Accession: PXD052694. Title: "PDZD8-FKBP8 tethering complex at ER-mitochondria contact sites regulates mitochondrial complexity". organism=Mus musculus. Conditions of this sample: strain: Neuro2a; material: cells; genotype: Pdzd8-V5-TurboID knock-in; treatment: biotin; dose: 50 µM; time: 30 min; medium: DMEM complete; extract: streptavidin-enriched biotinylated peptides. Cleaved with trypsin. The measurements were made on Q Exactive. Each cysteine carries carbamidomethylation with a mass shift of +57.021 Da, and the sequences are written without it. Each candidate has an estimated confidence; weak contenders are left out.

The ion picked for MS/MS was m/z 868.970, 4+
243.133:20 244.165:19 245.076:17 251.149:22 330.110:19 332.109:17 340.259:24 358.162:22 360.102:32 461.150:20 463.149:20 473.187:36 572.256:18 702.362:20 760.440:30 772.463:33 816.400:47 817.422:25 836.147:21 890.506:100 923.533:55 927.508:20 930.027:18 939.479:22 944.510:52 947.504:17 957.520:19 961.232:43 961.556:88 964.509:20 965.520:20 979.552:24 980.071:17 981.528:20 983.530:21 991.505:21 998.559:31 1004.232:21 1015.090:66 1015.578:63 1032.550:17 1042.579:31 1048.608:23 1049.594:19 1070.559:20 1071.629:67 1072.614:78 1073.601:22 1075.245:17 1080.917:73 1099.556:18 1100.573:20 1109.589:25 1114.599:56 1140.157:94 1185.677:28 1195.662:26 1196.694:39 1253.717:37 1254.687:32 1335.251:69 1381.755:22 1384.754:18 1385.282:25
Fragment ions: 890.506 = y22³⁺, 1140.157 = y19²⁺, 1072.614 = y8, 1080.917 = y27³⁺, 1335.251 = y22²⁺, 1071.629 = y18²⁺, 1015.090 = y17²⁺, 1114.599 = y28³⁺, 923.533 = y23³⁺, 944.510 = y7, 816.400 = y6, 961.232 = y24³⁺, 1196.694 = y20²⁺, 1253.717 = y21²⁺, 473.187 = internal-DDEL, 360.102 = internal-DDE, 1042.579 = y26³⁺, 760.440 = y19³⁺, 1185.677 = y9, 979.552 = y16²⁺, 251.149 = internal-IH, 358.162 = internal-DEL, 836.147 = y21³⁺, 1004.232 = y25³⁺, 702.362 = y5, 243.133 = internal-EL, 461.150 = internal-TDDE, 463.149 = b4, 330.110 = b3-H2O, 930.027 = y15²⁺, 245.076 = internal-DE, 332.109 = internal-TDD
Putative peptide: MTDDELVYNIHLAVNFLVSLLKKNWQNVR
Match confidence: 99%
Molecular formula: C158H250N42O44S; Calculated mass: 3471.8337 Da; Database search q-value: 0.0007; Protein match: Large ribosomal subunit protein uL1 (Rpl10a, P53026); Residues: 174-202; Taxon: Mus musculus